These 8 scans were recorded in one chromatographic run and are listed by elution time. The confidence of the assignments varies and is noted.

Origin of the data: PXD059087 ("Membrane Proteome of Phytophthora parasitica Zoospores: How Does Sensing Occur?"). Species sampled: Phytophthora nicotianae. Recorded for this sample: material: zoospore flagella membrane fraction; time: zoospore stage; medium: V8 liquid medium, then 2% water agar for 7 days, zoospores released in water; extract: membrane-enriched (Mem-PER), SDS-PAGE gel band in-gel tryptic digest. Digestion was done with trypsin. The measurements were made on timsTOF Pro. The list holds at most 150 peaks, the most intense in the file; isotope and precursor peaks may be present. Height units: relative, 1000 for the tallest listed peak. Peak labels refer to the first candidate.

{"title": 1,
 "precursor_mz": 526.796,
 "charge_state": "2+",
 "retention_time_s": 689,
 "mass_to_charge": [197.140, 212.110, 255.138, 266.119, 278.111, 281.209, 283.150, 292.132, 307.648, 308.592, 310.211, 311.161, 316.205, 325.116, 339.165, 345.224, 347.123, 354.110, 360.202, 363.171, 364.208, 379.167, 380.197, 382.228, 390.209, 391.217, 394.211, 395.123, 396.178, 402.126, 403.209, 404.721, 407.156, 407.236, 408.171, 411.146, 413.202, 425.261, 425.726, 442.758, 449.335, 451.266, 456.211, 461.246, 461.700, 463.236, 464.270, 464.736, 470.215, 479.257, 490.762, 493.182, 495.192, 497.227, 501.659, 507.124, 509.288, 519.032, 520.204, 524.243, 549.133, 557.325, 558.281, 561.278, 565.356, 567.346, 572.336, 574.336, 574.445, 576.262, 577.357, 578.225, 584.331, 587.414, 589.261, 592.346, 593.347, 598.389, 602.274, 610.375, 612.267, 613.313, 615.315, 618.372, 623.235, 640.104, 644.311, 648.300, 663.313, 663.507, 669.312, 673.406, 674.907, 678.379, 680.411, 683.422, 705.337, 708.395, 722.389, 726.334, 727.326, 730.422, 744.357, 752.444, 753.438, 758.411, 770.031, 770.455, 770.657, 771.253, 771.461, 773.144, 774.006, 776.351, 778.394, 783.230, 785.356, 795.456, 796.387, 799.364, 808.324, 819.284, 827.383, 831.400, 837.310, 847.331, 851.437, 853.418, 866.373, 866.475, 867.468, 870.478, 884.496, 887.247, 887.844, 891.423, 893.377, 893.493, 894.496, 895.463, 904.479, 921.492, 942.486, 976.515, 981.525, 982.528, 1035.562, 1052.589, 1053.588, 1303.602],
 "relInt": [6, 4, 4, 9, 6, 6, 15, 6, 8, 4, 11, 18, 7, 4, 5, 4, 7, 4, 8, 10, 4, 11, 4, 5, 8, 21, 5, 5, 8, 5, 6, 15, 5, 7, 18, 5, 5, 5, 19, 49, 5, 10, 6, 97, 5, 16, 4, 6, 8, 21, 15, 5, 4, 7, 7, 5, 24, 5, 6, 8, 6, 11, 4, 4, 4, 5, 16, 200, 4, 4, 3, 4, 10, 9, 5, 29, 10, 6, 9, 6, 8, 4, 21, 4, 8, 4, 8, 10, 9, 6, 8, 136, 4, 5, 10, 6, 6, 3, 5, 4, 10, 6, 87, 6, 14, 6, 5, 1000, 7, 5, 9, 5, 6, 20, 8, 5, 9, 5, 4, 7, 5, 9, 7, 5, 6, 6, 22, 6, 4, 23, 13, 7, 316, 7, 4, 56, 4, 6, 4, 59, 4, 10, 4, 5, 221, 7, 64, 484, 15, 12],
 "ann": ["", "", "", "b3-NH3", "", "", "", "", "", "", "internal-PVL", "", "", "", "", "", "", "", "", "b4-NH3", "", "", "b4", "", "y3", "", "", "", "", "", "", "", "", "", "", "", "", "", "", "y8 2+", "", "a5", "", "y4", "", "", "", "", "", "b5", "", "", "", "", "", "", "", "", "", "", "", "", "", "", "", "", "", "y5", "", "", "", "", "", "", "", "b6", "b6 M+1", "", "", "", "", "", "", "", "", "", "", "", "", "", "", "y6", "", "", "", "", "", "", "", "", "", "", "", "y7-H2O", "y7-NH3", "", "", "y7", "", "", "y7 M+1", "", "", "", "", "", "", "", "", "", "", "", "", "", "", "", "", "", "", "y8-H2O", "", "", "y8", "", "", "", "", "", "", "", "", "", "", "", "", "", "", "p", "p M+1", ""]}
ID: APNPVLAQSR [0.99]
Intensity explained: 64%

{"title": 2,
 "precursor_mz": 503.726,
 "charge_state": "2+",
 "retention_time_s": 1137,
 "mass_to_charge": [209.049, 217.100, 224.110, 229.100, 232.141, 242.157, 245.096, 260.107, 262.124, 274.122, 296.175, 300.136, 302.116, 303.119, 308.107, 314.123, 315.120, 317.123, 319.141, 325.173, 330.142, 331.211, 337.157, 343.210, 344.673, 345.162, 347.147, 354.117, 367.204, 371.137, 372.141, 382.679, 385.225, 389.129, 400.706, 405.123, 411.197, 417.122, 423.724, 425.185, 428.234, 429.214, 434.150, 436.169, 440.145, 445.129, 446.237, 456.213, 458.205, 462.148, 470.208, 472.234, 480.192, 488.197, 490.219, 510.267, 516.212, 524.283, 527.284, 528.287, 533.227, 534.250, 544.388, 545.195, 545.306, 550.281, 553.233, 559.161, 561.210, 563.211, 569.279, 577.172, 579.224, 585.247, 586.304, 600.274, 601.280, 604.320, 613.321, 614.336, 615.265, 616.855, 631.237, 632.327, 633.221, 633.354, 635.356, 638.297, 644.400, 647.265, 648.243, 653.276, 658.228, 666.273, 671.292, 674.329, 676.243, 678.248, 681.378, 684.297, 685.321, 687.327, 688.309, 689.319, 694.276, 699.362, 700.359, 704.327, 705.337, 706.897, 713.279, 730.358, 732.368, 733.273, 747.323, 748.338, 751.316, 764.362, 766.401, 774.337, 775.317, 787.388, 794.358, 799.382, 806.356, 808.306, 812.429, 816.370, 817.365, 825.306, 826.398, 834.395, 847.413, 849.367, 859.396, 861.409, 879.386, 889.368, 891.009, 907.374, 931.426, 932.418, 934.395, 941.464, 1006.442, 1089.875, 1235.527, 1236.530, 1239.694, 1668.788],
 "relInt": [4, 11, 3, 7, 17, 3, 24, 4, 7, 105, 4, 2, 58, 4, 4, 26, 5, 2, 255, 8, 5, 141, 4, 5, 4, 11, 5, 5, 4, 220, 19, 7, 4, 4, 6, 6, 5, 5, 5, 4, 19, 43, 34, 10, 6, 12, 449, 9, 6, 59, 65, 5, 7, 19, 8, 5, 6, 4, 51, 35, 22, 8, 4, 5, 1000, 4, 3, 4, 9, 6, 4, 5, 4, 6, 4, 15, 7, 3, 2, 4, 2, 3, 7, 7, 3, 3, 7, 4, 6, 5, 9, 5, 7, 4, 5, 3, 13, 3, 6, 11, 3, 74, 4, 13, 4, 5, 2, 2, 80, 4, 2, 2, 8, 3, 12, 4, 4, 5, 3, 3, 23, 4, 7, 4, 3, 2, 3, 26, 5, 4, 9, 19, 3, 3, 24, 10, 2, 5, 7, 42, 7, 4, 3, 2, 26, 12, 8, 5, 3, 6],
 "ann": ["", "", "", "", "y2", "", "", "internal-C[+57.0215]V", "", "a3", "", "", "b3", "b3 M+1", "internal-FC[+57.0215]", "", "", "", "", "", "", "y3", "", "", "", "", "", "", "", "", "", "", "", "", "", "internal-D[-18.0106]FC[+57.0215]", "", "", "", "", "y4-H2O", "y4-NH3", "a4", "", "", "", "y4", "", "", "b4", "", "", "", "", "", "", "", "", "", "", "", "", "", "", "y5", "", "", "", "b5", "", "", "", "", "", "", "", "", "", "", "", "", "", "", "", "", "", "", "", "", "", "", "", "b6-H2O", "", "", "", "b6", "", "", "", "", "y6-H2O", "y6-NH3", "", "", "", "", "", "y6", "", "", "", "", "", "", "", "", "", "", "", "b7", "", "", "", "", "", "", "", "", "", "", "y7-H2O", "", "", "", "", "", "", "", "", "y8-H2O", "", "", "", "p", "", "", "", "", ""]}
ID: GD[-18.0106]FC[+57.0215]VDVGR [0.80]

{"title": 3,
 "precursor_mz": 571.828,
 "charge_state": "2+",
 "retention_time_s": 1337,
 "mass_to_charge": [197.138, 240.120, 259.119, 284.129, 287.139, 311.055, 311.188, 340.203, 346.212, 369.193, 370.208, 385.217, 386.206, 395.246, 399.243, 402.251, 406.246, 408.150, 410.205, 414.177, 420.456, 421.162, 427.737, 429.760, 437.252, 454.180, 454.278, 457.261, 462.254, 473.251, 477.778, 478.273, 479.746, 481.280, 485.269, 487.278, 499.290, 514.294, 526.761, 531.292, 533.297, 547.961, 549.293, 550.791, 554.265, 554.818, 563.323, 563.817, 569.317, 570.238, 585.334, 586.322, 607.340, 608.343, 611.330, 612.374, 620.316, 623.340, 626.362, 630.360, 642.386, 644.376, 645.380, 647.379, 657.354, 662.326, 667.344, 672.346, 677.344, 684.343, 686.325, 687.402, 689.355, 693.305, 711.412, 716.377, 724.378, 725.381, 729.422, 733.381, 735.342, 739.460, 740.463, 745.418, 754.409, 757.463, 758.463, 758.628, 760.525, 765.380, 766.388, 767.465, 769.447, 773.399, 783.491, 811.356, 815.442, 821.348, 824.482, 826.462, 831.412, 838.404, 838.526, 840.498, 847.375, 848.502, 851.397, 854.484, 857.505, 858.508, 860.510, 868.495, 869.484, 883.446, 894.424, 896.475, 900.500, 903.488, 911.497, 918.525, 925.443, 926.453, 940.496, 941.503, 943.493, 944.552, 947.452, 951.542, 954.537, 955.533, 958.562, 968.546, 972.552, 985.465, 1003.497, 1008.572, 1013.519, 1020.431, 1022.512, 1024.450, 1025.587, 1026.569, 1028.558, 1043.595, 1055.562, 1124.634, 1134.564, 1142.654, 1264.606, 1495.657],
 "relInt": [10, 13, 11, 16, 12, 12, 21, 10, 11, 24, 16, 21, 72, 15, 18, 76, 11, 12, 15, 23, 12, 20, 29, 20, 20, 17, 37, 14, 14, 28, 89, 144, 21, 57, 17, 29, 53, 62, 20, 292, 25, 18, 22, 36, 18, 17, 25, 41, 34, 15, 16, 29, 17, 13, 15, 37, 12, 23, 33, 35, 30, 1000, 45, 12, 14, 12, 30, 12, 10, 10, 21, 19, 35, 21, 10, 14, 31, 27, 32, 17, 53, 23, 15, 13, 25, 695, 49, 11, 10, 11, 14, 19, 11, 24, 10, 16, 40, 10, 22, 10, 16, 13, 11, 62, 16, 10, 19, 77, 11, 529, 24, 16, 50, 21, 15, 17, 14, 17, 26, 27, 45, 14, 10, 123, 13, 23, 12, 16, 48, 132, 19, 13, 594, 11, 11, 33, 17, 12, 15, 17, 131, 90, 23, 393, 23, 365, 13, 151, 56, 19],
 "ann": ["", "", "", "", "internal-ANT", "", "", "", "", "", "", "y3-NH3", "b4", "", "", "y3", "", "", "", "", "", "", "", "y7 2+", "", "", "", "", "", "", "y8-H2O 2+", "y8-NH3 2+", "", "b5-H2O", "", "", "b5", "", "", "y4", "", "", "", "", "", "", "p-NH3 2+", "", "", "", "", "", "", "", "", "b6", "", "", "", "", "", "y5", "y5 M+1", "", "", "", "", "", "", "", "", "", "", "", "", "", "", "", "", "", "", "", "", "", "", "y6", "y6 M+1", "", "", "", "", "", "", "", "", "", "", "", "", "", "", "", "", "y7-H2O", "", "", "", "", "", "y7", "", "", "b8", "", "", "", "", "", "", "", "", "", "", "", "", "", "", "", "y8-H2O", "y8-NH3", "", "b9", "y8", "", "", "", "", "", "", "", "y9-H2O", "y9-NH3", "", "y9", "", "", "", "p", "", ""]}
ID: VANTLLQ[+0.9840]QVR [0.98]
Intensity explained: 62%

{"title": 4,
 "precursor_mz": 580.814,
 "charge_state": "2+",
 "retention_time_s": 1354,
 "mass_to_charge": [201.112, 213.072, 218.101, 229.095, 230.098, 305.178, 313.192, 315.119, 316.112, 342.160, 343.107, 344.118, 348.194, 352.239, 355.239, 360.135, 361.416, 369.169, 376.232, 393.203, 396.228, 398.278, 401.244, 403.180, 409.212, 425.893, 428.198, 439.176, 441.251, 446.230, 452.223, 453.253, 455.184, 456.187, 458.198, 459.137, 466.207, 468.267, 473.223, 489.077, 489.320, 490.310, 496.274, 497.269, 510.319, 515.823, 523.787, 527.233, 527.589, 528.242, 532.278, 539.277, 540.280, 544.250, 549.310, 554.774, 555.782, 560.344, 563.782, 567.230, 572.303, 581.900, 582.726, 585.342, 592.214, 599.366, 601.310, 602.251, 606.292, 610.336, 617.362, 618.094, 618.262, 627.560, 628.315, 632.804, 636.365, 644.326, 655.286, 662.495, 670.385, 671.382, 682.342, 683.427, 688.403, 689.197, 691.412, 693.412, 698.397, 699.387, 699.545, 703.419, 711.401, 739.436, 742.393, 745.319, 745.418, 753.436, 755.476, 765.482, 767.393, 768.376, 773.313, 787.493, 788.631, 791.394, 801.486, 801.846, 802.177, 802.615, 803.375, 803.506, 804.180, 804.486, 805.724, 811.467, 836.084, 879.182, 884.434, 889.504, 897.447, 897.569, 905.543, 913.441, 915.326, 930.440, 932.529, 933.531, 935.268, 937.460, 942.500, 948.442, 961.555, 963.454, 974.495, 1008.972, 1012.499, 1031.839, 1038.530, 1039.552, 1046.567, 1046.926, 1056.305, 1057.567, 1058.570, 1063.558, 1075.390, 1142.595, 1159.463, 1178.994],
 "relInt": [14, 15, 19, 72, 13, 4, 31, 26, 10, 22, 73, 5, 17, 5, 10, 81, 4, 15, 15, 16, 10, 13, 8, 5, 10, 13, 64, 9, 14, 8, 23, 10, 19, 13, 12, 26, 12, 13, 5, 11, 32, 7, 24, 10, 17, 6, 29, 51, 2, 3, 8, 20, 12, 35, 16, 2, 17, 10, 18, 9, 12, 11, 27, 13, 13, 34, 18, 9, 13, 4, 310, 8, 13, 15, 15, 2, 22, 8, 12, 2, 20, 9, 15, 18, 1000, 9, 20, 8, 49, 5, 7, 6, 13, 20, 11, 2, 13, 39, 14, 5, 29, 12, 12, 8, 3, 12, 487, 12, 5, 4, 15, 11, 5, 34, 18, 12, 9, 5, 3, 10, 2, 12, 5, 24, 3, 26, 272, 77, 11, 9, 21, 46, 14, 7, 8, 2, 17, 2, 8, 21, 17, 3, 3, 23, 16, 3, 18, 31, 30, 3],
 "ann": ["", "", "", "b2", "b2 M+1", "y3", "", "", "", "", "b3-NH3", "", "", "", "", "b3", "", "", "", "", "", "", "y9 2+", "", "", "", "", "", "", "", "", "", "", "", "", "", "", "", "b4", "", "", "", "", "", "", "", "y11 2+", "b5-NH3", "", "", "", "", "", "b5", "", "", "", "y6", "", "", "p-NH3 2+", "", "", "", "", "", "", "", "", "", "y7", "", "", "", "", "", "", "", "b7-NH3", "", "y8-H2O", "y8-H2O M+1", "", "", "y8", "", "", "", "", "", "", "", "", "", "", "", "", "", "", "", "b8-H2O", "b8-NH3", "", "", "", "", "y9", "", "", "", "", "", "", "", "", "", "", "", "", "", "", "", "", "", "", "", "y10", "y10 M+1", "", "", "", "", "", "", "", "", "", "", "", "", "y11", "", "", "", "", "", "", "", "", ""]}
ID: NNMLAGALATGK [0.90]
Intensity explained: 60%

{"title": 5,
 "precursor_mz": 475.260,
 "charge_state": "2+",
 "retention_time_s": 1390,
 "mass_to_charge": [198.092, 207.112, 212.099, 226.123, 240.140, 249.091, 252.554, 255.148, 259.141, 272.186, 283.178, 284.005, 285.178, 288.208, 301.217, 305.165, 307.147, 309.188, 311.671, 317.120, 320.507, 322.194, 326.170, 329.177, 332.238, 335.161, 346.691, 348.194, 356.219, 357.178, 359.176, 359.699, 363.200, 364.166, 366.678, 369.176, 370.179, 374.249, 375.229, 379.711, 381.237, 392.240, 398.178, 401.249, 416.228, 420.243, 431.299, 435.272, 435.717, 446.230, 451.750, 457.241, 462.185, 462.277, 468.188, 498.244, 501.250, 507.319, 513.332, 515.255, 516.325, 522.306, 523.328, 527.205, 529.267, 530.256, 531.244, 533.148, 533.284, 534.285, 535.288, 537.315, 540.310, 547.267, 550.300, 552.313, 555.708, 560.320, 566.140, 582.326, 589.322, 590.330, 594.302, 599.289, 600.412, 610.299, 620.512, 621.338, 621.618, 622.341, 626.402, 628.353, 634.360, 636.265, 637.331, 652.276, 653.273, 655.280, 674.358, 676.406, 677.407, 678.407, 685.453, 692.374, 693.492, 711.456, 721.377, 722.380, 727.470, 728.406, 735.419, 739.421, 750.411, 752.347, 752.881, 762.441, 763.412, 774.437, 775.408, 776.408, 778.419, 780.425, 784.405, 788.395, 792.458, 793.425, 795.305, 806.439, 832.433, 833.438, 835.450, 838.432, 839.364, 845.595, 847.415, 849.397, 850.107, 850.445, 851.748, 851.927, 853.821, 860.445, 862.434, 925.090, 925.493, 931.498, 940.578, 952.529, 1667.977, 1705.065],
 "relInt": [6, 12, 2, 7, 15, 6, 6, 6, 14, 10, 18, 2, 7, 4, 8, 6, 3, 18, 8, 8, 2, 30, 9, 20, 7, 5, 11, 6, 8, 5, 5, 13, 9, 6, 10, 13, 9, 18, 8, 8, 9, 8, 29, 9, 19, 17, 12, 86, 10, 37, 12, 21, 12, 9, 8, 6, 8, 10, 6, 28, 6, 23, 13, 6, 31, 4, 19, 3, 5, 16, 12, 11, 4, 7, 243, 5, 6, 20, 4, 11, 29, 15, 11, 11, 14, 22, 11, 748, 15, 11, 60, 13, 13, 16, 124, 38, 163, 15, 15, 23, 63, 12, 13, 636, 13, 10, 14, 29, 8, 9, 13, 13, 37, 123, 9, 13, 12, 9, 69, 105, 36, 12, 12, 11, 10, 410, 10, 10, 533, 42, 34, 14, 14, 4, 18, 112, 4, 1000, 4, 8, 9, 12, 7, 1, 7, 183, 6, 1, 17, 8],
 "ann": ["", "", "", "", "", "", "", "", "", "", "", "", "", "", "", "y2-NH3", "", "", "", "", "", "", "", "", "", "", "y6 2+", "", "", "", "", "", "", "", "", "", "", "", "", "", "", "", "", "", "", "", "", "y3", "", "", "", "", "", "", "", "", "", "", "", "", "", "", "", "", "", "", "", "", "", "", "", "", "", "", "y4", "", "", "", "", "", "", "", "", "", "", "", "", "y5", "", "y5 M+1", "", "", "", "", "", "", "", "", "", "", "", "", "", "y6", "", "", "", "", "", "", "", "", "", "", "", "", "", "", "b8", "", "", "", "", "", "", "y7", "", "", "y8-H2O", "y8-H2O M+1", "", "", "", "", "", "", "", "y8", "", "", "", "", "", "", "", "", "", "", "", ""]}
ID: VGTAAN[+0.9840]LFR [0.99]
Intensity explained: 60%

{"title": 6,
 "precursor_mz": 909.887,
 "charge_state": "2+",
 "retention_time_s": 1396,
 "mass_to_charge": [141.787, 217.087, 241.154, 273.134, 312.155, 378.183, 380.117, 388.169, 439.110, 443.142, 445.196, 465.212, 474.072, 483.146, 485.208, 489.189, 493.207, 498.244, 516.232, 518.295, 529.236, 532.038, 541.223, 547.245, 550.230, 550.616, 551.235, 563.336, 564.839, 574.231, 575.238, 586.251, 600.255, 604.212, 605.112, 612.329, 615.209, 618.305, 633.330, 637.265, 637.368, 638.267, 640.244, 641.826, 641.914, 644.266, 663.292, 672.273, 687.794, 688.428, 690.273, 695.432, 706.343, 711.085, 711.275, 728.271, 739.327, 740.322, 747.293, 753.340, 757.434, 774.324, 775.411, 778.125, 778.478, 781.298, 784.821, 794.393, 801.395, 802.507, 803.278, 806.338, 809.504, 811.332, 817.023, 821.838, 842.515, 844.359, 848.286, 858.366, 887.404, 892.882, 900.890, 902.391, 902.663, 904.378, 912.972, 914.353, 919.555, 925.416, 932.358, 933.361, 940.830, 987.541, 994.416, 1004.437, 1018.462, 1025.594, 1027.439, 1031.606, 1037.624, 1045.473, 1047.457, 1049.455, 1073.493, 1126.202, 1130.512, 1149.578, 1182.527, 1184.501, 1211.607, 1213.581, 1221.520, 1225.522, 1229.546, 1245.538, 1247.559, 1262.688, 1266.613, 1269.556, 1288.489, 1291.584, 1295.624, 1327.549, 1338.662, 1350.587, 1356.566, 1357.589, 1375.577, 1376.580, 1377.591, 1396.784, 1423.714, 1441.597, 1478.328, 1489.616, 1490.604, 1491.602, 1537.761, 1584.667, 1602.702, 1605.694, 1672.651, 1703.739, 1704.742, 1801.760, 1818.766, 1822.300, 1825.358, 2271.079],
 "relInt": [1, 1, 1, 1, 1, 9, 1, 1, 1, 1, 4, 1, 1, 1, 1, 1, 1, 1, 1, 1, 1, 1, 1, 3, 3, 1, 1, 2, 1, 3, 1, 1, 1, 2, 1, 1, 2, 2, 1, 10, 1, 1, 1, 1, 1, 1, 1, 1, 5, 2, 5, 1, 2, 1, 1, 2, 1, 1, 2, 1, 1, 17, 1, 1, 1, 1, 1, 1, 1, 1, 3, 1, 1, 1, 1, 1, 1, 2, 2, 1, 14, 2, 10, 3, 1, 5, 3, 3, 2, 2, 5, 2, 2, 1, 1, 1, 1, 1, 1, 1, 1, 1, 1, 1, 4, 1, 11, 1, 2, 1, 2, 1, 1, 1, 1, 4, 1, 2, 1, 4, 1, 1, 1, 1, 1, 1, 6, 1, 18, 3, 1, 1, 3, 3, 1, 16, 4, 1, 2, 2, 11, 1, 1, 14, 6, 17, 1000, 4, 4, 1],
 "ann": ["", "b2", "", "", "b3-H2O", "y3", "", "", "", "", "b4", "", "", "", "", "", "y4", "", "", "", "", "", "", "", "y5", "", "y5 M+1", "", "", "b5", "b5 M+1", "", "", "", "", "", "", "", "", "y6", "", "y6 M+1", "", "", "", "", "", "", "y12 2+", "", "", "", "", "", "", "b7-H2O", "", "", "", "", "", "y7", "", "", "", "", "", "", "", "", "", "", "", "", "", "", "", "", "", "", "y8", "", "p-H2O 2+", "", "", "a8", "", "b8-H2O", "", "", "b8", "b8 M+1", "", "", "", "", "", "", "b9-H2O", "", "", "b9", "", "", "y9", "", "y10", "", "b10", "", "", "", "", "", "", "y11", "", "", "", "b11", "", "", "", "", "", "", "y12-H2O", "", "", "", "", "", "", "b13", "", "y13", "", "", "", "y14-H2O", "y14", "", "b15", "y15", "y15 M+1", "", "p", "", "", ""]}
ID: DTIDEDGWLHSGDC[+71.0371]GK [0.35]

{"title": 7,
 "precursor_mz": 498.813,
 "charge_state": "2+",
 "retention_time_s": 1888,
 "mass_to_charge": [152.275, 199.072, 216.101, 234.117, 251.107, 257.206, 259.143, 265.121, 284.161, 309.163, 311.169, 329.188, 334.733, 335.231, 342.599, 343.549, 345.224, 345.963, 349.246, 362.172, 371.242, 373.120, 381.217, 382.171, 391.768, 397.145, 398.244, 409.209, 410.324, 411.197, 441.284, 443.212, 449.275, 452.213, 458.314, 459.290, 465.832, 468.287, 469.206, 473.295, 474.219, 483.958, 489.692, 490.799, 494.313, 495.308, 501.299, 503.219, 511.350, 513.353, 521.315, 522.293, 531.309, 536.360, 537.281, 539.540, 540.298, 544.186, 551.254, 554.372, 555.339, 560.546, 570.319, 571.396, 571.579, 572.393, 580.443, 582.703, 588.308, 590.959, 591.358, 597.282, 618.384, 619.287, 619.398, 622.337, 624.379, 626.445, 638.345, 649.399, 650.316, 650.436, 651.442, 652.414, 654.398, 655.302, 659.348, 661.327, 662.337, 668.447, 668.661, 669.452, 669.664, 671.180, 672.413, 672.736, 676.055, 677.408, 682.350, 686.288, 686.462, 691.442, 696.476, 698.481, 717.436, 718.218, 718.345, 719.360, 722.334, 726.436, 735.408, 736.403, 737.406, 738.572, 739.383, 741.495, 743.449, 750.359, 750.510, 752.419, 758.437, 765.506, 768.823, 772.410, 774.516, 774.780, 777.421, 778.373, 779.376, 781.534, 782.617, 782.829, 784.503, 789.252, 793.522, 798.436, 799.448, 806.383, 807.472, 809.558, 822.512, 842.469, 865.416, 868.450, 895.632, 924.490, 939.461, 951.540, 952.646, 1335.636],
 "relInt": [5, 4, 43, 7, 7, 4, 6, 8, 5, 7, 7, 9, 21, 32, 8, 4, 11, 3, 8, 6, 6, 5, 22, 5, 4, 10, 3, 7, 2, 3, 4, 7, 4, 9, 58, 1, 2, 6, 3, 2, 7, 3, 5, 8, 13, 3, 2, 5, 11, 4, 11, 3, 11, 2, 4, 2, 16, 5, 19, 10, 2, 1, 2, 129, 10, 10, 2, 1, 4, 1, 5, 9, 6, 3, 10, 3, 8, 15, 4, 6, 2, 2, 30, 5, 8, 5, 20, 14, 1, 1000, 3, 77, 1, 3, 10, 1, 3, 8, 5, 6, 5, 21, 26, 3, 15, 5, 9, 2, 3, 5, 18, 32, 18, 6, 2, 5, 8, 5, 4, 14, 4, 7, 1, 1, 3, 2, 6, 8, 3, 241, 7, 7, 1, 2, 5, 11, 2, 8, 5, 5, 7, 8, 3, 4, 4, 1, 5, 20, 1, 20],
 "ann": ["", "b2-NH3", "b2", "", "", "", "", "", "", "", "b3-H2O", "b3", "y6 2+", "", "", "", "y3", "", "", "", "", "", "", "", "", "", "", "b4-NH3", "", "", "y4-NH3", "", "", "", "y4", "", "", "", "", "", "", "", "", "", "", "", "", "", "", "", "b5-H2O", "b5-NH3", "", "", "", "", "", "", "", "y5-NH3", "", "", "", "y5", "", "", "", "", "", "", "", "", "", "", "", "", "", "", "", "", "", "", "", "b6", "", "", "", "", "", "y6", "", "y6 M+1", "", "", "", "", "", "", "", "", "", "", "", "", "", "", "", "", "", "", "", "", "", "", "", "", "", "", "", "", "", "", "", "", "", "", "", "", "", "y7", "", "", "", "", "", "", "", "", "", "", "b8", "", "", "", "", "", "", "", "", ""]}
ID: TNLPLIGLR [0.99]
Intensity explained: 65%

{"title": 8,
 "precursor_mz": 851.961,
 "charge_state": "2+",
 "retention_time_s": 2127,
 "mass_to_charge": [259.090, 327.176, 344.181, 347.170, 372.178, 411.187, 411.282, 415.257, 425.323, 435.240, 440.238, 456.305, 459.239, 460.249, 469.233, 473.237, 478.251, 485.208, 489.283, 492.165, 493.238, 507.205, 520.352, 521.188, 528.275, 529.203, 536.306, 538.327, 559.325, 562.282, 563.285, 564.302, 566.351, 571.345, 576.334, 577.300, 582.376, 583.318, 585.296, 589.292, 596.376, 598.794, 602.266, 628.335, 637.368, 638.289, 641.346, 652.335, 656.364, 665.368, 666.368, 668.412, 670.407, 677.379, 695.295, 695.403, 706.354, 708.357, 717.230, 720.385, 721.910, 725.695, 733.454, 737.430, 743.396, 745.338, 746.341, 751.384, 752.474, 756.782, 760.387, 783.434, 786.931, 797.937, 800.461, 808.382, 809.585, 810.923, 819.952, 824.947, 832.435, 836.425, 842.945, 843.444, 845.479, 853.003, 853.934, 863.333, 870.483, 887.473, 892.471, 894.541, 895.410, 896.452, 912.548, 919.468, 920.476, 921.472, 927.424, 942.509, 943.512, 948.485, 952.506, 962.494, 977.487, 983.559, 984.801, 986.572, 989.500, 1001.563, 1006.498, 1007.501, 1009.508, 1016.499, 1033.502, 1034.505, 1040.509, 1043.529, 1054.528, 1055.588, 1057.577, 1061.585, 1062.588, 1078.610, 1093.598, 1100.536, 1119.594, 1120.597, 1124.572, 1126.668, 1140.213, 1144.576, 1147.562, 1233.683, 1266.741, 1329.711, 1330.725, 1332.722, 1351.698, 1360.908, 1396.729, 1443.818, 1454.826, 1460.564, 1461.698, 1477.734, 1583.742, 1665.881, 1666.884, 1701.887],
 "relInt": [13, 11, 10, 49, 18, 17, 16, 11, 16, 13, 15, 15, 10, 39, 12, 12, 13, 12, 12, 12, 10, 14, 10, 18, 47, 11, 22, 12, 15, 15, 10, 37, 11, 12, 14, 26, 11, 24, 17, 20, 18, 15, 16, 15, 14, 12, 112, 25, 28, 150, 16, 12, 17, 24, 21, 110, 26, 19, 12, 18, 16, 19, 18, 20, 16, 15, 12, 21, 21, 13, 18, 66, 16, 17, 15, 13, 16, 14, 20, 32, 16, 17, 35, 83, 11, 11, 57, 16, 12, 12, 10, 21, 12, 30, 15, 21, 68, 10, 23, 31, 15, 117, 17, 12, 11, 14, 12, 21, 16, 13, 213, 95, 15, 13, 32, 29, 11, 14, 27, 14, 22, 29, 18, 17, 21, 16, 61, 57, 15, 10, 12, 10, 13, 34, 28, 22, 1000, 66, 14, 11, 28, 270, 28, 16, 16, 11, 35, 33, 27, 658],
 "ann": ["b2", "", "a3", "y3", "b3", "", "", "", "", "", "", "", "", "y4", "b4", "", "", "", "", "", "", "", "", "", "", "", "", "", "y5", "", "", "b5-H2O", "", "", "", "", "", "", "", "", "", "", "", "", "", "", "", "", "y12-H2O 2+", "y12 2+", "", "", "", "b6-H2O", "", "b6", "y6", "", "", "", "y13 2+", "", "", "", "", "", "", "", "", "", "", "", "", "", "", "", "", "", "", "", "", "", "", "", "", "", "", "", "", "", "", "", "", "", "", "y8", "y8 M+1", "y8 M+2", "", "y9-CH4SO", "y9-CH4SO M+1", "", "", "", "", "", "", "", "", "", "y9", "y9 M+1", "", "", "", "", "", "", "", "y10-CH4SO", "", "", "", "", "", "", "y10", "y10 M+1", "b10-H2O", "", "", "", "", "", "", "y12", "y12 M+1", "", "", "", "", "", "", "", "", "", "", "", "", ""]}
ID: EELPLLSNVM[+15.9949]VIGDR via the M+2 peak [0.99]
Intensity explained: 39%